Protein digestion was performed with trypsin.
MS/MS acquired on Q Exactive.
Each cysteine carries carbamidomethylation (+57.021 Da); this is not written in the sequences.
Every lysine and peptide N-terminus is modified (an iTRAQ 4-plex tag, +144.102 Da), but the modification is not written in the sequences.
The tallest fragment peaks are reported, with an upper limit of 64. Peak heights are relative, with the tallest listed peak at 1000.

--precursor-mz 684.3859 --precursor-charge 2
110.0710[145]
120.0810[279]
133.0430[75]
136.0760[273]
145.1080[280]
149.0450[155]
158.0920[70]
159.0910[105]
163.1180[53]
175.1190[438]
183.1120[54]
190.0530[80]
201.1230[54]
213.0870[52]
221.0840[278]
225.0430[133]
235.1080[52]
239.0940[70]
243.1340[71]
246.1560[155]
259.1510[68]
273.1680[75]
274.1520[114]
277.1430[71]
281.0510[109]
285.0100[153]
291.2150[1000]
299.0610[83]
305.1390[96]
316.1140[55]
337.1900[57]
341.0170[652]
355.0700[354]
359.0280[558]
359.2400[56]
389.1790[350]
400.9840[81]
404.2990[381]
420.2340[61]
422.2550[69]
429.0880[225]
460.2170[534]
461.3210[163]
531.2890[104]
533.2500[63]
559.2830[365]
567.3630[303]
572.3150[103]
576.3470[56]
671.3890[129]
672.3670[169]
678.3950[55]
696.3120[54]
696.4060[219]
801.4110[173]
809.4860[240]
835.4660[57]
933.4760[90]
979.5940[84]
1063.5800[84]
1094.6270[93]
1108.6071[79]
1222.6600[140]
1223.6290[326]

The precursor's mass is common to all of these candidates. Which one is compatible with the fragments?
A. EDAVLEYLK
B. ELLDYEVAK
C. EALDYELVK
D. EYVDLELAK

Option A.

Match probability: 0.99
Fragment ions: 291.2150 is y1; 460.2170 is b3; 404.2990 is y2; 559.2830 is b4; 389.1790 is b2; 567.3630 is y3; 145.1080 is whole tag; 136.0760 is immonium Y; 809.4860 is y5; 696.4060 is y4; 801.4110 is b6; 672.3670 is b5; 246.1560 is a1; 274.1520 is b1; 531.2890 is a4; 1094.6270 is y8; 979.5940 is y7; 243.1340 is int LE; 678.3950 is y4-18